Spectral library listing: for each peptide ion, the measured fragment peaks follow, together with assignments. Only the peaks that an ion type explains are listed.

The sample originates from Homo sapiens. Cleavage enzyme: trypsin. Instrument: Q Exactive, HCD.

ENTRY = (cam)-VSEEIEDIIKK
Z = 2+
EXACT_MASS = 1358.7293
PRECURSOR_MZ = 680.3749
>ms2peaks
102.055: 3.69 <E immonium> / 129.102: 100.00 <a1> / 130.086: 5.87 <y1-NH3> / 147.113: 8.89 <y1> / 216.134: 10.35 <a2> / 226.119: 6.81 <b2-H2O> / 243.132: 3.72 <int EI> / 244.129: 12.55 <b2> / 275.208: 6.73 <y2> / 355.161: 5.04 <b3-H2O>
388.292: 4.61 <y3> / 502.214: 6.32 <b4> / 616.403: 3.67 <y5> / 745.441: 5.65 <y6> / 858.527: 5.91 <y7> / 987.576: 6.34 <y8> / 1116.615: 11.55 <y9> / 1203.646: 16.33 <y10>
//
Certainty: 85%

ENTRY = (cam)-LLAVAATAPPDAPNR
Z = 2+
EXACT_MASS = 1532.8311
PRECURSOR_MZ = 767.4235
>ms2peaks
143.118: 100.00 <a1> / 171.113: 6.57 <b1> / 175.119: 6.82 <y1> / 187.071: 9.17 <int DA> / 242.150: 3.31 <int AVA> / 256.202: 89.89 <a2> / 284.197: 69.53 <b2> / 355.234: 95.75 <b3> / 386.215: 3.12 <y3> / 426.310: 2.99 <a4>
454.303: 34.35 <b4> / 457.252: 41.26 <y4> / 525.339: 29.93 <b5> / 572.279: 2.98 <y5> / 596.378: 7.66 <b6> / 679.416: 13.83 <b7-H2O> / 837.422: 18.99 <y8> / 938.469: 27.66 <y9> / 1009.500: 27.17 <y10> / 1080.544: 35.30 <y11>
1179.603: 12.88 <y12> / 1250.650: 21.85 <y13>
//
Certainty: 90%